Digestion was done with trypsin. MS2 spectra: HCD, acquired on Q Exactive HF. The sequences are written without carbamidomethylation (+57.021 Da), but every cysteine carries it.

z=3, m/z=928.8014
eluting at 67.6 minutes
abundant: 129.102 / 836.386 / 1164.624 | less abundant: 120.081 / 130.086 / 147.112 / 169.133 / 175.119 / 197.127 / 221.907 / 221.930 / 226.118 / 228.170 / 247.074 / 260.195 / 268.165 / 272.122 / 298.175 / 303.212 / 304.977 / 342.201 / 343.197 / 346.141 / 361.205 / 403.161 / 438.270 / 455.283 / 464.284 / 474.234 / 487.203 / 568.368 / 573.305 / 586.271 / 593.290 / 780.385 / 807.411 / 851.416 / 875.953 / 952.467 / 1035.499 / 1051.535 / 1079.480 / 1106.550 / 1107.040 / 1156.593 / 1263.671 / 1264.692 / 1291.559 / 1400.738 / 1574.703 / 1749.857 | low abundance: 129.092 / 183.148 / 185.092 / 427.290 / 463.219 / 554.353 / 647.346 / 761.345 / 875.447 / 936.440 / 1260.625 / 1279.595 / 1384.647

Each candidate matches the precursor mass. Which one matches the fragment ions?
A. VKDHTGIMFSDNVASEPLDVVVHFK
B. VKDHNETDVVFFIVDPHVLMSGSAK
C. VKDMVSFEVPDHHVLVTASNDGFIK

Option C: VKDMVSFEVPDHHVLVTASNDGFIK. Per candidate, the matched b and y ions number 3 for A, 3 for B and 21 for C.

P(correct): 0.99
Interpreted peaks: F immonium at 120.081; y1-H2O at 129.102; y1-NH3 at 130.086; y1 at 147.112; b2 at 228.170; y2 at 260.195; b3 at 343.197; int. DMV at 346.141; int. VSFE at 463.219; y4 at 464.284; b4 at 474.234; int. PDHH at 487.203; b5 at 573.305; int. PDHHV at 586.271; b13^2+ at 761.345; y7 at 780.385; b7 at 807.411; y8 at 851.416; y16^2+ at 875.447; y16^2+ M+1 at 875.953; b8 at 936.440; y9 at 952.467; b9 at 1035.499; y10 at 1051.535; y20^2+ at 1106.550; y11 at 1164.624; y12 at 1263.671; b12 at 1384.647; y13 at 1400.738; y16 at 1749.857